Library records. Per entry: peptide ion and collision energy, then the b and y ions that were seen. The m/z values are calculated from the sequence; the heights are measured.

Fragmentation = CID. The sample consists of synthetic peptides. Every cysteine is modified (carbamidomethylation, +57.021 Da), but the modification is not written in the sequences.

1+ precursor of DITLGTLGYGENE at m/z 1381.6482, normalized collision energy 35
    [391.146 2] = y3
    [443.250 9] = b4
    [448.167 24] = y4
    [500.271 22] = b5
    [601.319 56] = b6
    [611.231 121] = y5
    [668.252 672] = y6
    [714.403 226] = b7
    [771.425 184] = b8
    [781.336 451] = y7
    [882.384 222] = y8
    [934.488 801] = b9
    [939.405 999] = y9
    [991.509 162] = b10
    [1052.490 626] = y10
    [1120.552 557] = b11
    [1153.537 870] = y11
    [1234.595 423] = b12
    [1266.621 44] = y12

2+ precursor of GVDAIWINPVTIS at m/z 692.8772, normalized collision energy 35
    [219.134 17] = y2
    [272.124 22] = b3
    [320.182 11] = y3
    [343.161 68] = b4
    [419.250 6] = y4
    [456.245 510] = b5
    [516.303 104] = y5
    [630.346 309] = y6
    [642.325 82] = b6
    [743.430 46] = y7
    [755.409 237] = b7
    [869.452 87] = b8
    [929.509 999] = y8
    [966.504 2] = b9
    [1042.593 17] = y9
    [1065.573 40] = b10
    [1113.630 3] = y10
    [1166.620 121] = b11
    [1279.704 11] = b12

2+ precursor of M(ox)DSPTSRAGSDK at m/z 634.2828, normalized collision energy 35
    [262.140 19] = y2
    [263.070 106] = b2
    [350.102 28] = b3
    [406.193 49] = y4
    [411.209 33] = y8++
    [459.736 171] = y9++
    [477.230 24] = y5
    [503.252 999] = y10++
    [503.717 528] = b10++
    [561.230 69] = b11++
    [791.335 49] = b7
    [821.411 52] = y8
    [862.372 113] = b8
    [918.464 111] = y9
    [1005.496 123] = y10
    [1006.426 112] = b10
    [1120.523 17] = y11
    [1121.453 69] = b11

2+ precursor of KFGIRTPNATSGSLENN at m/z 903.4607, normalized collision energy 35
    [276.171 16] = b2
    [333.192 8] = b3
    [376.146 23] = y3
    [446.276 37] = b4
    [489.230 37] = y4
    [493.283 9] = b9++
    [543.806 9] = b10++
    [576.262 16] = y5
    [587.322 11] = b11++
    [602.377 124] = b5
    [633.284 47] = y6
    [659.349 115] = b13++
    [680.826 14] = y13++
    [703.425 189] = b6
    [715.891 211] = b14++
    [720.316 64] = y7
    [737.368 20] = y14++
    [780.412 574] = b15++
    [800.478 25] = b7
    [821.364 128] = y8
    [837.434 785] = b16++
    [839.413 999] = y16++
    [892.401 15] = y9
    [914.521 89] = b8
    [985.558 206] = b9
    [1006.444 7] = y10
    [1086.605 204] = b10
    [1103.496 115] = y11
    [1173.637 74] = b11
    [1204.544 72] = y12
    [1230.659 82] = b12
    [1317.691 52] = b13
    [1360.645 82] = y13
    [1430.775 113] = b14
    [1473.729 19] = y14
    [1530.751 100] = y15
    [1559.818 63] = b15
    [1673.861 5] = b16
    [1677.819 38] = y16

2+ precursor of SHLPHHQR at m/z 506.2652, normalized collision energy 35
    [175.119 34] = y1
    [218.121 2] = b4++
    [225.098 330] = b2
    [289.151 37] = y4++
    [303.178 42] = y2
    [338.182 594] = b3
    [355.180 8] = b6++
    [394.220 70] = y6++
    [419.209 15] = b7++
    [435.235 8] = b4
    [440.236 77] = y3
    [462.749 31] = y7++
    [572.294 32] = b5
    [577.295 32] = y4
    [674.348 999] = y5
    [709.353 39] = b6
    [787.432 220] = y6
    [837.411 41] = b7